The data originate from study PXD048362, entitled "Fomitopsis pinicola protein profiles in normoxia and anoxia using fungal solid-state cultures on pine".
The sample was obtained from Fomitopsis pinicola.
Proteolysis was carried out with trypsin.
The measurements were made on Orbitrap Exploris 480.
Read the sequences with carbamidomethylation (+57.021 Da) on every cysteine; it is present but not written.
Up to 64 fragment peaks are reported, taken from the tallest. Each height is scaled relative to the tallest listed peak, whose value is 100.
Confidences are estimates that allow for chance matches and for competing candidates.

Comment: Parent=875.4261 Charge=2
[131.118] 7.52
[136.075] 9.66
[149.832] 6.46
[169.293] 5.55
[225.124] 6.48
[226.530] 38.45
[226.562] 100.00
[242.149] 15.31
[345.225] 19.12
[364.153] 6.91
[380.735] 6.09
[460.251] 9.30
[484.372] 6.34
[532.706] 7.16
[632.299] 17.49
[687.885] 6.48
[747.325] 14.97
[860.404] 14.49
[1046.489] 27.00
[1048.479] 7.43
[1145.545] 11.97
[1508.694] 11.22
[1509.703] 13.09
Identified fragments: 345.225 = y3, 460.251 = y4, 632.299 = y6, 747.325 = y7, 860.404 = y8, 1046.489 = y9, 1145.545 = y10, 1508.694 = y13, 242.149 = b2, 225.124 = b2-17, 136.075 = Y immonium, 1509.703 = y13 13C
Peptide: IQAEYVWIDGDDGLR
Estimated probability: 99%
Could also be: -
Modifications: none
Explained intensity: 46%
Bond coverage: 8 of 14
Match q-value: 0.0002
Protein match: Glutamine synthetase (FOMPIDRAFT_1022323, S8G067)
Measured neutral mass: 1748.838 Da
Residues whose order the peaks leave open: I1-Q2, A3-Y5, G10-D11, G13-R15